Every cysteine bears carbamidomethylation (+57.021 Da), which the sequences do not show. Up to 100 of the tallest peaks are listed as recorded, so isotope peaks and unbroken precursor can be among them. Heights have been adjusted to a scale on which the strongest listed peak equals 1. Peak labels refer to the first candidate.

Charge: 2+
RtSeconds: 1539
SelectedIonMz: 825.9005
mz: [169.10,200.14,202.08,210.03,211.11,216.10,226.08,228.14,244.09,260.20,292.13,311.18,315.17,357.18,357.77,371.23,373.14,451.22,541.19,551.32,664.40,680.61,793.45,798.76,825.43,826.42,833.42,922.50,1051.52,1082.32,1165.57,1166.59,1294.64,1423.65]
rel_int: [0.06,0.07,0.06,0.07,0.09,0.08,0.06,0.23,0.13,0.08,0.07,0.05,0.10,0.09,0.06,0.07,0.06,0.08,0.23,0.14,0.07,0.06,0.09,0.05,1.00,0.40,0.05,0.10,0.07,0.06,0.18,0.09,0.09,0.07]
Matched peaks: 260.20 is y2 +LK | 551.32 is y4 +YQ | 664.40 is y5 +I | 793.45 is y6 +E | 922.50 is y7 +E | 1051.52 is y8 +E | 1165.57 is y9 +N | 1294.64 is y10 +E | 1423.65 is y11 +E | 228.14 is b2 +IN | 357.18 is b3 +E | 371.23 is y3-NH3 | 211.11 is b2-NH3 | 200.14 is a2 | 216.10 is internal-NE-CO | 244.09 is internal-NE | 292.13 is internal-YQ | 373.14 is internal-NEE
Best hit: INEENEEEIYQLK 99%
PTMs: none; Calculated monoisotopic mass: 1649.7784 Da; Precursor error: +4.8 ppm; Intensity explained: 42%; Bond coverage: 9 of 12; Observed mass: 1649.786 Da; Order taken from the database: I1-N2, Y10-Q11, L12-K13

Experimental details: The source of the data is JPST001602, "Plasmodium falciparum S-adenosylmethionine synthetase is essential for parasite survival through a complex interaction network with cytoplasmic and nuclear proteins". Sample conditions: organism: Plasmodium falciparum; strain: NF54; extract: streptavidin pull-down of biotinylated proteins; method: nanoLC-MS/MS Orbitrap Exploris 480 DDA positive mode. The digest was prepared with trypsin. Method used for fragmentation: HCD.